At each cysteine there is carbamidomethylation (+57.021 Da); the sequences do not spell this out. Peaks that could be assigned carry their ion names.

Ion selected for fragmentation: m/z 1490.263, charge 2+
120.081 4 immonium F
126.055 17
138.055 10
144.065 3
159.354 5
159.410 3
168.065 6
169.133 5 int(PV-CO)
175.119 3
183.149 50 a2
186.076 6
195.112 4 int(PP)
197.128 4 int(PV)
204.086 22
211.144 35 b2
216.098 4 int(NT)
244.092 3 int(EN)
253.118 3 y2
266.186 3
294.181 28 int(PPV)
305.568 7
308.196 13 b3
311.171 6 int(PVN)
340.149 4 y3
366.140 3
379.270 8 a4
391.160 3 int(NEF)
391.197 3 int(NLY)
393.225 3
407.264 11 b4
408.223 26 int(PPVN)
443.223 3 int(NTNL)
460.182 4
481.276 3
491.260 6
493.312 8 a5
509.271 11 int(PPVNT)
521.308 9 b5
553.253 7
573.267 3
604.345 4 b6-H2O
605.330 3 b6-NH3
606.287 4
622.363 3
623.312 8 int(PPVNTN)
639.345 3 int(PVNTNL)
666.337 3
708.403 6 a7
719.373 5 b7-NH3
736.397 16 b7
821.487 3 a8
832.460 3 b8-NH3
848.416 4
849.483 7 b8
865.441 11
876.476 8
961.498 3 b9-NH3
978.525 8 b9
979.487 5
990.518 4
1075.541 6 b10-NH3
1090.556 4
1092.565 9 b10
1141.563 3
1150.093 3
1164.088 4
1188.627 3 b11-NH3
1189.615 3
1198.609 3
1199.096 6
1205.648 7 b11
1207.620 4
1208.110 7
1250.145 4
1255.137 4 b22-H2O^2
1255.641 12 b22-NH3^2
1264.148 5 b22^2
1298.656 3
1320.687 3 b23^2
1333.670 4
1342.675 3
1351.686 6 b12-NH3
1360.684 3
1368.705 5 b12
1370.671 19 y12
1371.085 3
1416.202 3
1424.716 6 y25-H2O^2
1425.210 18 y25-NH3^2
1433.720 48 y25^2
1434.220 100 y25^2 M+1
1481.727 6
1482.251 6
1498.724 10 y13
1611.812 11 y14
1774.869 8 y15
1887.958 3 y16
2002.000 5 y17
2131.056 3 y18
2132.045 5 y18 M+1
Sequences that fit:
* IPPVNTNLENLYLQGNRINEFSISSF (confidence 99%)
Formula: C134H207N35O42; Monoisotopic mass: 2978.5138 Da; Intensity explained: 73%; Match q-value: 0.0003; Protein: Fibromodulin (Fmod, P50608); Residues: 308-333; Precursor neutral mass: 2978.511 Da

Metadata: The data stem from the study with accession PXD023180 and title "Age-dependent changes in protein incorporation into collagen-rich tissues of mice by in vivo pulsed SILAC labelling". Organism: Mus musculus. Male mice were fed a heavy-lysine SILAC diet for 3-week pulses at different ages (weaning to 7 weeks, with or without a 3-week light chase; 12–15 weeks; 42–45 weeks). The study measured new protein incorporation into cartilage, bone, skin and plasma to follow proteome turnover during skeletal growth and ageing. Digestion: trypsin. MS2 fragmentation method: HCD.